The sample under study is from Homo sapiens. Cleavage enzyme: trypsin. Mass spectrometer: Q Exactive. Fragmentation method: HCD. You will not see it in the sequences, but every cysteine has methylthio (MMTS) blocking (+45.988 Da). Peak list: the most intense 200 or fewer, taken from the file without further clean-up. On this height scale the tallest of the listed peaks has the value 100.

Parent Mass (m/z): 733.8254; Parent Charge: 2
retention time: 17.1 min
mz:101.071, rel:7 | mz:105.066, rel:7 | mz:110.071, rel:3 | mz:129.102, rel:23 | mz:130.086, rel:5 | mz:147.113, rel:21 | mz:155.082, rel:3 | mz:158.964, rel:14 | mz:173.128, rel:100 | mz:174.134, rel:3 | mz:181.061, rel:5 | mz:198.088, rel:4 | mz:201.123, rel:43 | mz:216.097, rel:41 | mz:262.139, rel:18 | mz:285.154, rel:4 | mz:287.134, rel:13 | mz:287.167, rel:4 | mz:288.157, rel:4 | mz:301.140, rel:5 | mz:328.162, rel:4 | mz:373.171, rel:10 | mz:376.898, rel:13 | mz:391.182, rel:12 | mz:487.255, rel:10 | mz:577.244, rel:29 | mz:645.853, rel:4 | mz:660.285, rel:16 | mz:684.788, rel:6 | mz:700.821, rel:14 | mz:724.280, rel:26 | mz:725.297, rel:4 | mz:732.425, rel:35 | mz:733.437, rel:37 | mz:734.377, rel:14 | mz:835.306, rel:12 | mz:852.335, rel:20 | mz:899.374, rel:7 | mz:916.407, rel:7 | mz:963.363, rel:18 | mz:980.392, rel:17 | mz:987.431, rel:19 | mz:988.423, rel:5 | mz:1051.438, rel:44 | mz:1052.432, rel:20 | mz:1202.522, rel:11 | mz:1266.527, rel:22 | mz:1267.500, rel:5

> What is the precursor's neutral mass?
Result 1465.636 Da; calc: (m/z − 1.00728) × 2.

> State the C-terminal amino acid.
Lysine, K.

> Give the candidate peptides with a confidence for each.
SLSQAQQM[Oxidation]GEEDK [99%]

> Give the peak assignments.
101.071 (immonium Q); 129.102 (y1-H2O); 130.086 (y1-NH3); 147.113 (y1); 173.128 (a2); 174.134 (a2 iso1); 198.088 (int(SQ-H2O)); 201.123 (b2); 216.097 (int(SQ)); 262.139 (y2); 287.134 (int(SQA)); 288.157 (b3); 328.162 (int(QAQ)); 373.171 (y3-H2O); 391.182 (y3); 487.255 (b5); 577.244 (y5); 660.285 (y6-CH4SO); 724.280 (y6); 835.306 (y7-NH3); 852.335 (y7); 963.363 (y8-NH3); 980.392 (y8); 987.431 (y9-CH4SO); 1051.438 (y9); 1052.432 (y9 iso1); 1202.522 (y11-CH4SO); 1266.527 (y11)

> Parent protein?
PHD finger protein 3 (PHF3, Q92576), residues 750 to 762.

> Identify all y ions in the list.
y1, y2, y3, y5, y6, y7, y8, y9 and y11.

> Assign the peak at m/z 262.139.
The ion y2 accounts for m/z 262.139: the last 2 residues (DK), charge 1+.